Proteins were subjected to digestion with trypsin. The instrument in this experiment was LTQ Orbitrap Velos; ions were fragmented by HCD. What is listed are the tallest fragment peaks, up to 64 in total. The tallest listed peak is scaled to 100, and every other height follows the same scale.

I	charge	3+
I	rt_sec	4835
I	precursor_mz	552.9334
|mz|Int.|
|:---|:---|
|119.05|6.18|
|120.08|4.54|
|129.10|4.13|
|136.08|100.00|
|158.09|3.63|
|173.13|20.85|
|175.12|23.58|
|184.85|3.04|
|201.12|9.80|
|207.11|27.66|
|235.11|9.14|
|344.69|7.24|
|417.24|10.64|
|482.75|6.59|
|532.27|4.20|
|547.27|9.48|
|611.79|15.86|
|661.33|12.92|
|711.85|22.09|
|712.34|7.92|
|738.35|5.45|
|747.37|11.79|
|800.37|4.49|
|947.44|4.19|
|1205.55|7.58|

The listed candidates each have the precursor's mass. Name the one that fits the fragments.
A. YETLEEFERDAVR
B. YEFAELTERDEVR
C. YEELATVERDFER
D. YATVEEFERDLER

Selected: D, YATVEEFERDLER.

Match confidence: secure, 99%
Fragment matches: 136.08 immonium Y, 207.11 a2, 175.12 y1, 711.85 y11++, 173.13 internal-TV-CO, 611.79 y9++, 661.33 y10++, 747.37 y12++, 417.24 y3, 201.12 internal-TV, 547.27 y8++, 235.11 b2, 1205.55 y9-NH3, 344.69 y5++, 482.75 y7++, 738.35 y12-H2O++, 120.08 immonium F, 532.27 y4, 947.44 y7-NH3, 158.09 y1-NH3